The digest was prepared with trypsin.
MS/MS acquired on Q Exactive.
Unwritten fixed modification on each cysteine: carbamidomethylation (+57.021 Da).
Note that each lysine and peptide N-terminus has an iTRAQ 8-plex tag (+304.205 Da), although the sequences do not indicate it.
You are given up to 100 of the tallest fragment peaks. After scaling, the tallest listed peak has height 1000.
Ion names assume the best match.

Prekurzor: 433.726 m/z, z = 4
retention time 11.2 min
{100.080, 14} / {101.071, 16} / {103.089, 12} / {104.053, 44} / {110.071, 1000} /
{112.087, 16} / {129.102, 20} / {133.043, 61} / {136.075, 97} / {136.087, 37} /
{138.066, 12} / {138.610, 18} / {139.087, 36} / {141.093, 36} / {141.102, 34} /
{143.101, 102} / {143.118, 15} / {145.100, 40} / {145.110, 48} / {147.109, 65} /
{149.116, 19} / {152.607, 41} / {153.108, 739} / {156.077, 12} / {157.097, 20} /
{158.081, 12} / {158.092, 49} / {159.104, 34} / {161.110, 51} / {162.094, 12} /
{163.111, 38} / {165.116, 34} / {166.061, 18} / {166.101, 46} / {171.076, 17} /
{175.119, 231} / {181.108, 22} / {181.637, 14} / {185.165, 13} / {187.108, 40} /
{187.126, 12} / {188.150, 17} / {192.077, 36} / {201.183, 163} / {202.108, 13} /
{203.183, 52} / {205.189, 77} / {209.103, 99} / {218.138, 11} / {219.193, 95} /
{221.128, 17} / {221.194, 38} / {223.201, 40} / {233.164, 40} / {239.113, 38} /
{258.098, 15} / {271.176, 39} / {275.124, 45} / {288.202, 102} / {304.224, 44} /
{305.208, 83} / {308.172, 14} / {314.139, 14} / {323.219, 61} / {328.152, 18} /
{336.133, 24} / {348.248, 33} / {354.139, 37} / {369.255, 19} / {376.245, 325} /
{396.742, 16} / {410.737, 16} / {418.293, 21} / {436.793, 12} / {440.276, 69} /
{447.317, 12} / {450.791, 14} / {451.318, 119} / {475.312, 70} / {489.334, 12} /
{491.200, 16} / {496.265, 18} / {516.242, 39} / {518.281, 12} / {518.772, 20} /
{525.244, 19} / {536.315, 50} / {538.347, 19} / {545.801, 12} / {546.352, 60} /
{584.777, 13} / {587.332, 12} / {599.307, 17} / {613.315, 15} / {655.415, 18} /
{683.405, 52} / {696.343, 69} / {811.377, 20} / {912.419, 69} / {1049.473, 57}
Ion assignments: 175.119 is y1; 288.202 is y2; 218.138 is y3 2+; 536.315 is y4; 696.343 is y5; 811.377 is y6; 912.419 is y7; 1049.473 is y8; 525.244 is y8 2+; 376.245 is b1; 475.312 is b2; 546.352 is b3; 683.405 is b4; 410.737 is b5 2+; 518.772 is b7 2+; 158.092 is y1-NH3; 271.176 is y2-NH3; 516.242 is y8-H2O 2+; 584.777 is y9-H2O 2+; 348.248 is a1; 447.317 is a2; 655.415 is a4; 181.108 is internal AH-CO; 209.103 is internal AH; 239.113 is internal HT; 275.124 is internal HH; 308.172 is internal VAH; 354.139 is internal HTD; 491.200 is internal HHTD; 110.071 is imm H; 112.087 is imm R-NH3; 133.043 is imm C(cam); 305.208 is whole tag
Best match: AVAHHTDCTFIR
How sure: 99%
Could also be: n/a
Modifications: only the fixed ones
Calculated mass: 1730.8829 Da
Share of listed intensity explained: 49%
Cleavages seen: 11 of 11
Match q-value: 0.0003
Measured neutral mass: 1730.875 Da
Residues the ladder does not order: none